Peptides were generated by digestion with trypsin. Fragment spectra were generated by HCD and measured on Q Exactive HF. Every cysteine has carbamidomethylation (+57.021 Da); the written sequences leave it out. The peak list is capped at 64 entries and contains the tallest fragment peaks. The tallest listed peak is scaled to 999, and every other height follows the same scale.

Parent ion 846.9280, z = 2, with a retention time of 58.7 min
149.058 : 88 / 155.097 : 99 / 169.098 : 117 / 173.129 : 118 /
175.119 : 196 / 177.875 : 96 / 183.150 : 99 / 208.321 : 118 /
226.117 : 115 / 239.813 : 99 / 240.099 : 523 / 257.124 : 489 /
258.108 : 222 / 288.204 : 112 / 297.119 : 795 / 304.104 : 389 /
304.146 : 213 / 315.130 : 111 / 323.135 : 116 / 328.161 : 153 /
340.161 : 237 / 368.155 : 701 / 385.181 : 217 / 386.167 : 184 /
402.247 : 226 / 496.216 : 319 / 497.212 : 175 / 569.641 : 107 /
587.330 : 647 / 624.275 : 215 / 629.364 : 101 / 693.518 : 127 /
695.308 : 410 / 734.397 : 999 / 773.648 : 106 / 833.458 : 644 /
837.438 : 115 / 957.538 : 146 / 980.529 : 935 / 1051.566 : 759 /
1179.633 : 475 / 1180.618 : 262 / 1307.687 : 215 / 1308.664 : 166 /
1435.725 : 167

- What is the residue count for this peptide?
  15 amino acid residues.

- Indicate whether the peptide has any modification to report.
  None.

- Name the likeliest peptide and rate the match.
  EQGAQQAFVFGQNLR
Chance of being right: 0.99

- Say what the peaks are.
  * 175.119 = y(1)
* 240.099 = b(2)-H2O
* 257.124 = QQ internal
* 258.108 = b(2)
* 288.204 = y(2)
* 297.119 = b(3)-H2O
* 315.130 = b(3)
* 328.161 = AQQ internal
* 368.155 = b(4)-H2O
* 385.181 = QGAQ internal
* 386.167 = b(4)
* 402.247 = y(3)
* 496.216 = b(5)-H2O
* 587.330 = y(5)
* 624.275 = b(6)-H2O
* 695.308 = b(7)-H2O
* 734.397 = y(6)
* 833.458 = y(7)
* 980.529 = y(8)
* 1051.566 = y(9)
* 1179.633 = y(10)
* 1307.687 = y(11)
* 1435.725 = y(13)

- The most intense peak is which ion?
  m/z 734.397 corresponds to y(6), i.e. the last 6 residues (FGQNLR), charge 1+.